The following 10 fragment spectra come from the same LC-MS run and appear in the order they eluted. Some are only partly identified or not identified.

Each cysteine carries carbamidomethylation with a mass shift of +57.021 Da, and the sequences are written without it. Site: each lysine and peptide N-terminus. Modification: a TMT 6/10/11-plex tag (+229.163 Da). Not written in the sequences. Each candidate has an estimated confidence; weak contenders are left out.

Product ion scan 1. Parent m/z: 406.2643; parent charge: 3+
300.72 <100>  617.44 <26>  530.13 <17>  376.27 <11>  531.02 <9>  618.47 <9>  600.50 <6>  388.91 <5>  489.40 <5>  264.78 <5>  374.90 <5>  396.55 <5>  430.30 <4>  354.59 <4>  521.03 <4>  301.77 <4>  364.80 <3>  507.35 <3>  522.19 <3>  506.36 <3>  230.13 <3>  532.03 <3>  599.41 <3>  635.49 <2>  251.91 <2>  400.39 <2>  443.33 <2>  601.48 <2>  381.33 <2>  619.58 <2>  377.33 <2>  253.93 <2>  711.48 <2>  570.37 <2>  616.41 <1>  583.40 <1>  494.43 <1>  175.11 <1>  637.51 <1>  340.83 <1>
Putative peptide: RTIQILSR as its M+1 isotope
Confidence in the match: 70%
Alternatives: none
Precursor neutral mass: 1215.771 Da (M+1 peak)
Interpreted peaks: y5 (616.41), b3 (600.50), b3 2+ (300.72), b4 2+ (364.80), b3 iso1 (601.48)

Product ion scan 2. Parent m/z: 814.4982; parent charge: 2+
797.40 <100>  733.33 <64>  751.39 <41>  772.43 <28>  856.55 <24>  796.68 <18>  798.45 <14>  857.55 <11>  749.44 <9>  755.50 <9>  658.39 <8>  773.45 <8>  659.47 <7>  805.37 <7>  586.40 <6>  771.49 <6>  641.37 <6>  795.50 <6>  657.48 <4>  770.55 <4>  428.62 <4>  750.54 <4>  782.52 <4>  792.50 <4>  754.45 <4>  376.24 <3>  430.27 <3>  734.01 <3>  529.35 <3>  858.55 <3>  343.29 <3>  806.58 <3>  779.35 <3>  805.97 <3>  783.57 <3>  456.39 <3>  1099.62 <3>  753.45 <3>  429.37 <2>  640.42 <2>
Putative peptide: TVVGAN[Deamidated]NRPLK
Confidence in the match: 98%
Alternatives: none
Precursor error: -0.3 ppm | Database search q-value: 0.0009 | Precursor neutral mass: 1626.982 Da
Interpreted peaks: y1 (376.24), y5 (856.55), y8 (1099.62), b2 (430.27), b3 (529.35), b5 (657.48), b6 (772.43), b6-H2O (754.45), b6-NH3 (755.50), b6 iso1 (773.45), y5 iso1 (857.55)

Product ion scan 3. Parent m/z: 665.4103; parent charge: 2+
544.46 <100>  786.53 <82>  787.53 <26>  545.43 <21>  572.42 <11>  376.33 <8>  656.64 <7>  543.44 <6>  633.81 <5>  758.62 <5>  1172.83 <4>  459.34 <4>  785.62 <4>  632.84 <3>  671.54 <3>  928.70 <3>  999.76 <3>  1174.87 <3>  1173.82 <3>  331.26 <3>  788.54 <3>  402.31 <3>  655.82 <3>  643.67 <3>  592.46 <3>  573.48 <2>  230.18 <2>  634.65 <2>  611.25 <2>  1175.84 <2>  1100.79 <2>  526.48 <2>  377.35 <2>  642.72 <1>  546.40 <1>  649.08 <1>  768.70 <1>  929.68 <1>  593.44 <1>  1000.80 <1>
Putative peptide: TAGIVDPAK
Confidence in the match: 99%
Alternatives: none
Precursor error: -0.7 ppm | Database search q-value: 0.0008 | Precursor neutral mass: 1328.806 Da
Interpreted peaks: y1 (376.33), y3 (544.46), y7 (928.70), y8 (999.76), b1 (331.26), b2 (402.31), b3 (459.34), b4 (572.42), b5 (671.54), b6 (786.53), precursor-H2O 2+ (656.64), y1 iso1 (377.35), y3 iso1 (545.43), b4 iso1 (573.48), b6 iso1 (787.53), y7 iso1 (929.68), y8 iso1 (1000.80)

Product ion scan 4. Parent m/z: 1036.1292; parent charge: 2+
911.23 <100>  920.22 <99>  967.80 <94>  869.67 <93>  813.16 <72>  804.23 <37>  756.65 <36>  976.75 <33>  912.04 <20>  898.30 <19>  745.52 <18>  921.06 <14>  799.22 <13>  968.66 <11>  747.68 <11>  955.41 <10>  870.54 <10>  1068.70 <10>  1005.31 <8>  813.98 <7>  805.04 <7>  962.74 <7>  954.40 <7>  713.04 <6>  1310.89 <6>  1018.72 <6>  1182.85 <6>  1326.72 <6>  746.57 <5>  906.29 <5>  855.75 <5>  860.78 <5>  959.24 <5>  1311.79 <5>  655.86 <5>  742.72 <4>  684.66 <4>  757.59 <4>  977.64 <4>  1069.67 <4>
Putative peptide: ASKPLLNQGGSILTLT
Confidence in the match: 99%
Alternatives: none
Precursor error: -0.8 ppm | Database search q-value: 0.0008 | Precursor neutral mass: 2070.244 Da
Interpreted peaks: y13 (1326.72), b3 (745.52), b5 (955.41), b6 (1068.70), b7 (1182.85), b8 (1310.89), b11 2+ (756.65), b12 2+ (813.16), b13 2+ (869.67), b14 2+ (920.22), b15 2+ (976.75), b11-H2O 2+ (747.68), b3 iso1 (746.57), b6 iso1 (1069.67), b8 iso1 (1311.79)

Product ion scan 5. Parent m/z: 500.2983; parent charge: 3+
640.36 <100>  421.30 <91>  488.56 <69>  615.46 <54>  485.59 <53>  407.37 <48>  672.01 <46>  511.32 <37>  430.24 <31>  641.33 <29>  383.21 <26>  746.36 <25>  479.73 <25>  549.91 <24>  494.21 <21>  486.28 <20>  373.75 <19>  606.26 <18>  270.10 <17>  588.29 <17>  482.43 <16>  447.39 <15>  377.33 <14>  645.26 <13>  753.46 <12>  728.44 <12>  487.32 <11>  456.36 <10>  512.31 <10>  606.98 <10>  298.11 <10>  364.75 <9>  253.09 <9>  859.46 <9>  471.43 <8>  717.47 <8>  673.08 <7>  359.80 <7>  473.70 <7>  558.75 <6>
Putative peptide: unidentified
Precursor neutral mass: 1497.873 Da

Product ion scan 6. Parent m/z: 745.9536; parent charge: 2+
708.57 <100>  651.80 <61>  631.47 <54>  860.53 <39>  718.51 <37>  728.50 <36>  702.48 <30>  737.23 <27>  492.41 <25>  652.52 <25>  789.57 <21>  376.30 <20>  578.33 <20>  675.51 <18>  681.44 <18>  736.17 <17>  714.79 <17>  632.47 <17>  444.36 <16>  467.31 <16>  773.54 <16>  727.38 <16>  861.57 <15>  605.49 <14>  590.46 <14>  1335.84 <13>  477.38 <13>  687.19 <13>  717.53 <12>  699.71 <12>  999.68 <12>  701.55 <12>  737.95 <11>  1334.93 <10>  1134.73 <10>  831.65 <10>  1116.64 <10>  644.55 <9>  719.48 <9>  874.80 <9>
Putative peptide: FN[Deamidated]LLAAPGTK
Confidence in the match: 98%
Alternatives: none
Precursor error: +1.1 ppm | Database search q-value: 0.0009 | Precursor neutral mass: 1489.893 Da
Interpreted peaks: y1 (376.30), y2 (477.38), y4 (631.47), y5 (702.48), y6 (773.54), y8 (999.68), b2 (492.41), b3 (605.49), b4 (718.51), b5 (789.57), b6 (860.53), b4-NH3 (701.55), precursor-H2O 2+ (737.23), y4 iso1 (632.47), b4 iso1 (719.48), b6 iso1 (861.57)

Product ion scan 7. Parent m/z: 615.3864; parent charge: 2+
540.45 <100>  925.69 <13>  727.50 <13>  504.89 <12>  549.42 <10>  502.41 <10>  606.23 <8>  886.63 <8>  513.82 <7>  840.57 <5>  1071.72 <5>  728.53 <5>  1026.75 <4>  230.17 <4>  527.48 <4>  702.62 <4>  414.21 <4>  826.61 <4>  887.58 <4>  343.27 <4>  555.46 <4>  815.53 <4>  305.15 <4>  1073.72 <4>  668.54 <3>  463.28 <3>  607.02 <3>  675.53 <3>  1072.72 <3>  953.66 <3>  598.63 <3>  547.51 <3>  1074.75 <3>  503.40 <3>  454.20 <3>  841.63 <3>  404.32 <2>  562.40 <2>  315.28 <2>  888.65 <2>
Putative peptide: LVILGTVTAN
Confidence in the match: 99%
Alternatives: none
Precursor error: -0.9 ppm | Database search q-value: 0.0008 | Precursor neutral mass: 1228.758 Da
Interpreted peaks: y3 (305.15), y4 (404.32), y6 (562.40), y7 (675.53), b1 (343.27), b3 (555.46), b4 (668.54), b6 (826.61), b7 (925.69), b8 (1026.75), a1 (315.28), a3 (527.48), precursor-H2O 2+ (606.23)

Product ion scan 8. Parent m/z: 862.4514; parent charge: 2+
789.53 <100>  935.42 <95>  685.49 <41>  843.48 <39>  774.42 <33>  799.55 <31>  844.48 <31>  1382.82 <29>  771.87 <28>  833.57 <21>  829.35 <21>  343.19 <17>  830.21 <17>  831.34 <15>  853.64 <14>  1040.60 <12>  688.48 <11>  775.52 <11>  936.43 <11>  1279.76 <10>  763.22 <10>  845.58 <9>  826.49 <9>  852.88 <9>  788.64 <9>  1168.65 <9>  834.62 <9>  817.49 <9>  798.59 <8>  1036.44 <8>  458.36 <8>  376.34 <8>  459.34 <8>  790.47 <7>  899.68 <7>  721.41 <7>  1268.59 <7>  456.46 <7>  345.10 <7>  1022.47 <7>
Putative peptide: LITMTPPGQCLTY
Confidence in the match: 99%
Alternatives: none
Precursor error: -0.3 ppm | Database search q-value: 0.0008 | Precursor neutral mass: 1722.888 Da
Interpreted peaks: y8 (935.42), y9 (1036.44), y11 (1268.59), b1 (343.19), b2 (456.46), b4 (688.48), b5 (789.53), b8 (1040.60), b9 (1168.65), b8-H2O (1022.47), precursor-H2O 2+ (853.64), b5 iso1 (790.47), y8 iso1 (936.43)

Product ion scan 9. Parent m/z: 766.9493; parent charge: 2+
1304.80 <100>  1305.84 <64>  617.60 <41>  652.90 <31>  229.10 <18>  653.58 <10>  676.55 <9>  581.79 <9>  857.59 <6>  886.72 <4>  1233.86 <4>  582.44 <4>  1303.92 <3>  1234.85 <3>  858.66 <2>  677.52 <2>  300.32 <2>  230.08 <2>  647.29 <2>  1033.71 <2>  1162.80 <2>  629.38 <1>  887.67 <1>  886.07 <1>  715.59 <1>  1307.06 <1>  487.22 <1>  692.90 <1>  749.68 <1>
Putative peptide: LGYIPIFEAAPL
Confidence in the match: 99%
Alternatives: none
Precursor error: -0.8 ppm | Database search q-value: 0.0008 | Precursor neutral mass: 1531.884 Da
Interpreted peaks: y2 (229.10), y3 (300.32), y8 (857.59), b4 (676.55), b6 (886.72), b7 (1033.71), b8 (1162.80), b9 (1233.86), b10 (1304.80), b4 iso1 (677.52), b6 iso1 (887.67), b9 iso1 (1234.85), b10 iso1 (1305.84)

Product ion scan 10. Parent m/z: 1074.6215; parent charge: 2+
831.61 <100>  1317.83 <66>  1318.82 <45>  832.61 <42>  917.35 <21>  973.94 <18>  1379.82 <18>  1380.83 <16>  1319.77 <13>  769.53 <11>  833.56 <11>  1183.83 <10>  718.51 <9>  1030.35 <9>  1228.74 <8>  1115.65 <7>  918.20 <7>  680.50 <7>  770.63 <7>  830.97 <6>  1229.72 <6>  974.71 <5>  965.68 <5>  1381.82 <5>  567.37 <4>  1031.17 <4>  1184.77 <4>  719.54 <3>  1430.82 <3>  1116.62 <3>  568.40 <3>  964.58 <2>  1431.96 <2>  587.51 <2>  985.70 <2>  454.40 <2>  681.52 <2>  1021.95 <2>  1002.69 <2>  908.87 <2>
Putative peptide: LMLMIPGPTPVPEQVLLA
Confidence in the match: 90%
Alternatives: none
Precursor error: -0.8 ppm | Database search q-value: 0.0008 | Precursor neutral mass: 2147.228 Da
Interpreted peaks: y7 (769.53), y9 (965.68), y13 (1317.83), y14 (1430.82), b3 (587.51), b4 (718.51), b5 (831.61), b7 (985.70), b9 (1183.83), b11 (1379.82), b4 iso1 (719.54), y7 iso1 (770.63), b5 iso1 (832.61), b9 iso1 (1184.77), y13 iso1 (1318.82), b11 iso1 (1380.83), y14 iso1 (1431.96)

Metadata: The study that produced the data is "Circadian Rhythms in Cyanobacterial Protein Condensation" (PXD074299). The biological material was derived from Synechococcus elongatus PCC 7942 = FACHB-805. The study asks how the circadian clock controls glycogen metabolism in the cyanobacterium Synechococcus elongatus PCC 7942, focusing on rhythmic condensation of glycogen synthase GlgA. Cells collected at dawn and dusk were separated into insoluble pellet and soluble supernatant fractions, and their proteomes were compared by TMT-labelled quantitative proteomics. Sample details: strain: PCC 7942; time: dusk; extract: insoluble pellet fraction. Protein cleavage by trypsin. Instrument: Orbitrap Fusion Lumos; fragmentation: CID. MS2 resolution: low (0.5 m/z tolerance).